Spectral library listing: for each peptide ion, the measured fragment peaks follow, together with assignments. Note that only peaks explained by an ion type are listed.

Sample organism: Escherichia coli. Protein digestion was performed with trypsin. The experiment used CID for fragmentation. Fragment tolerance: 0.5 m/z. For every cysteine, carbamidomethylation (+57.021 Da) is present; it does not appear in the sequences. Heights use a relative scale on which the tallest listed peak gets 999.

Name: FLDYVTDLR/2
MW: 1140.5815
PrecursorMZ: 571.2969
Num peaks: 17
233.1 225 a2
261.0 203 b2
288.1 161 y2
376.1 242 b3
403.2 98 y3
504.2 504 y4
505.3 194 y4 13C
539.1 170 b4
562.5 627 prec-H2O++
603.2 336 y5
604.1 113 y5 13C
638.2 218 b5
766.3 225 y6
854.3 133 b7
855.3 88 b7 13C
881.3 999 y7
882.3 528 y7 13C
ID confidence: almost certain, 99%

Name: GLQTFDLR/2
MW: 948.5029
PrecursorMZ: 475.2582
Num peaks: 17
171.1 31 b2
175.1 31 y1
288.1 76 y2
299.1 54 b3
372.2 33 a4
383.2 51 b4-NH3
390.3 359 y6++
400.1 86 b4
403.2 95 y3
466.2 999 prec-H2O++
529.1 33 b5-H2O
550.2 108 y4
651.2 249 y5
652.3 80 y5 13C
662.3 42 b6
762.3 30 y6-NH3
779.2 85 y6
ID confidence: almost certain, 99%

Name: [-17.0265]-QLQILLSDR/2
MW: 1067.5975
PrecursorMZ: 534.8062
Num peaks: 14
290.1 151 y2
353.1 93 b3
377.1 909 y3
378.1 109 y3 13C
466.2 445 b4
490.2 659 y4
525.8 888 prec-H2O++
579.2 592 b5
580.2 205 b5 13C
603.2 481 y5
604.1 78 y5 13C
692.3 999 b6
693.3 190 b6 13C
716.3 79 y6
ID confidence: highly likely, 95%